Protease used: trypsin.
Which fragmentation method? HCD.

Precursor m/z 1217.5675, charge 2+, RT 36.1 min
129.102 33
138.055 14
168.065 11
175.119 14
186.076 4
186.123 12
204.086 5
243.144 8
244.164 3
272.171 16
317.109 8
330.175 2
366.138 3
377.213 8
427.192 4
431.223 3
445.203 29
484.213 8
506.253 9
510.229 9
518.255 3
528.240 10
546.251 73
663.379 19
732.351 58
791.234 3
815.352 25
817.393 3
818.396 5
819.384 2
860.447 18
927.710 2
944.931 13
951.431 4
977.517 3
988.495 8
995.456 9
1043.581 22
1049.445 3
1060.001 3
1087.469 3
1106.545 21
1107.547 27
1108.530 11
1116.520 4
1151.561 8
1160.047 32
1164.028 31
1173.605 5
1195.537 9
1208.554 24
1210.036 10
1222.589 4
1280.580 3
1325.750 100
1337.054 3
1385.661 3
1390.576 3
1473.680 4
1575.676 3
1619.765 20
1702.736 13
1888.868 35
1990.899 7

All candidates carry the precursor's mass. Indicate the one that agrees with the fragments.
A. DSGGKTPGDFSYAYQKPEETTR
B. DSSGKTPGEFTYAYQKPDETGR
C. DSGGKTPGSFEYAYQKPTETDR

Answer A: DSGGKTPGDFSYAYQKPEETTR. For the b and y ions, the match counts are 20 for A, 3 for B and 9 for C.

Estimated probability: 0.99
Peaks accounted for: y(1) = 175.119, int. GK = 186.123, int. GGK = 243.144, b(4) = 317.109, int. SGGK = 330.175, y(3) = 377.213, b(5)-H2O = 427.192, b(5) = 445.203, y(4) = 506.253, a(6) = 518.255, b(6)-H2O = 528.240, b(6) = 546.251, y(6) = 732.351, b(9) = 815.352, y(7) = 860.447, y(16)++ = 944.931, y(8) = 988.495, y(17)++ = 995.456, b(11) = 1049.445, y(20)++ = 1116.520, y(9) = 1151.561, y(21)++ = 1160.047, precursor-H2O++ = 1208.554, y(10) = 1222.589, y(11) = 1385.661, y(13) = 1619.765, y(16) = 1888.868